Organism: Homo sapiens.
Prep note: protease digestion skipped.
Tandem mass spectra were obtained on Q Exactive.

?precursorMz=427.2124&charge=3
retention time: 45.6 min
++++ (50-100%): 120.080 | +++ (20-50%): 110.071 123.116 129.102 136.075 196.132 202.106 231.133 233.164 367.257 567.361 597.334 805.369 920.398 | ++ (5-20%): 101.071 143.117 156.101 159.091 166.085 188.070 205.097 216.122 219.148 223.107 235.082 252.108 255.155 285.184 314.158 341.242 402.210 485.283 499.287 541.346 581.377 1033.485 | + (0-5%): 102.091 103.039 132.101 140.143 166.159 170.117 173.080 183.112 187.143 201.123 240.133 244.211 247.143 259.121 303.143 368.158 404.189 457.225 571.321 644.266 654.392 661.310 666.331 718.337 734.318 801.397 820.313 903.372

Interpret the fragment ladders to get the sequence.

With a charge of 3+, the precursor at m/z 427.2124 amounts to 1278.615 Da as a neutral molecule.

Take water plus a proton (19.018) as the start and read the y series from the C-terminus:
y1 205.097: +186.079 = W
y2 368.158: +163.061 = Y
y4 661.310: +293.152 = possibly H + R (order not shown)
y5 718.337: +57.027 = G
y6 805.369: +87.032 = S
y7 920.398: +115.029 = D
y8 1033.485: +113.087 = L/I
Step from the final y ion to the whole peptide (MH+): 246.14 = possibly F + V (order not shown)

Result: [246.14 Da]LDSG[293.152 Da]YW, incomplete where a mass is shown. L = Leu or Ile.

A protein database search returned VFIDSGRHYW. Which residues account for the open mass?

Gap 246.14 -> VF (246.137)
Gap 293.152 -> RH (293.160)
Whole peptide: calculated 1278.615 Da, measured 1278.615.

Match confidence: 99%
Marked peaks:
120.080 imm F
136.075 imm Y
920.398 y7
110.071 imm H
805.369 y6
219.148 a2
159.091 imm W
205.097 y1
1033.485 y8
247.143 b2
661.310 y4
903.372 y7-NH3
457.225 int(RHY)
718.337 y5
368.158 y2